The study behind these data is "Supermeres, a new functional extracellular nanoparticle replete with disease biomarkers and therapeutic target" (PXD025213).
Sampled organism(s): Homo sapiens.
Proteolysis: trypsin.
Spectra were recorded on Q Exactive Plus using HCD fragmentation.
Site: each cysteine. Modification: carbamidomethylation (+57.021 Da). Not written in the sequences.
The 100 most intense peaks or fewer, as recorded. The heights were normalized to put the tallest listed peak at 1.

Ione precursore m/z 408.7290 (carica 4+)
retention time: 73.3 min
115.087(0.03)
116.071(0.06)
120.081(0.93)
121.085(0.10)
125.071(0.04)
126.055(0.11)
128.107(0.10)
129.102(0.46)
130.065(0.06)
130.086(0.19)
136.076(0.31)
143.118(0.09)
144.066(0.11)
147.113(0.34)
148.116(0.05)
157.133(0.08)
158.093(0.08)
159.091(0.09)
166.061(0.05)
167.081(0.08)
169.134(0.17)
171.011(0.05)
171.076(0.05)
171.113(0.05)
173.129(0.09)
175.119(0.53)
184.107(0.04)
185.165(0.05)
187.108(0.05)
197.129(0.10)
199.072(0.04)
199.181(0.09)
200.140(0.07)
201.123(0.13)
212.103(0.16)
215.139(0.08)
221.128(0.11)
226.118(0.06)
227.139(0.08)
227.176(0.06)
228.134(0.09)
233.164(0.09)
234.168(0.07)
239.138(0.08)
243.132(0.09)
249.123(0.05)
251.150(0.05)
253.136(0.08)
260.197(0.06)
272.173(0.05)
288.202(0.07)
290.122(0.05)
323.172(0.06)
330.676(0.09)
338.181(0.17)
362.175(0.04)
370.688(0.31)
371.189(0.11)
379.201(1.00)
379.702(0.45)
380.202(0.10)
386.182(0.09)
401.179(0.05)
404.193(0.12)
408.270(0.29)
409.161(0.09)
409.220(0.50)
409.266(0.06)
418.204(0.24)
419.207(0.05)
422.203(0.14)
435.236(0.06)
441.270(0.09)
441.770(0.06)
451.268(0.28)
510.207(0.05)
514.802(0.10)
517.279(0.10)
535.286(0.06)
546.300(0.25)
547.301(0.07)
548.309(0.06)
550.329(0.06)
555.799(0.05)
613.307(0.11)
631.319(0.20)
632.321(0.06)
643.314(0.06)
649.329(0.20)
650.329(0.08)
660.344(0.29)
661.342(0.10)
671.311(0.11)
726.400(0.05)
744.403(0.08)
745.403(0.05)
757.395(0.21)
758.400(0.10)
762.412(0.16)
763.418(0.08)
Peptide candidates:
  (ac)-ELHINLIPNKQDR 0.80
Observed mass: 1630.887 Da
Ion assignments: 144.07 (a1); 158.09 (y1-NH3); 175.12 (y1); 253.14 (y6^3); 330.68 (y5^2); 370.69 (y6-NH3^2); 371.19 (y6-NH3^2 isotope); 379.20 (y6^2); 379.70 (y6^2 isotope); 380.20 (y6^2 2nd isotope); 401.18 (y3-NH3); 404.19 (b3-H2O); 418.20 (y3); 419.21 (y3 isotope); 422.20 (b3); 517.28 (b4-H2O); 535.29 (b4); 546.30 (y4); 547.30 (y4 isotope); 631.32 (b5-H2O); 632.32 (b5-H2O isotope); 643.31 (y5-NH3); 649.33 (b5); 650.33 (b5 isotope); 660.34 (y5); 661.34 (y5 isotope); 744.40 (b6-H2O); 745.40 (b6-H2O isotope); 757.40 (y6); 758.40 (y6 isotope); 762.41 (b6); 763.42 (b6 isotope)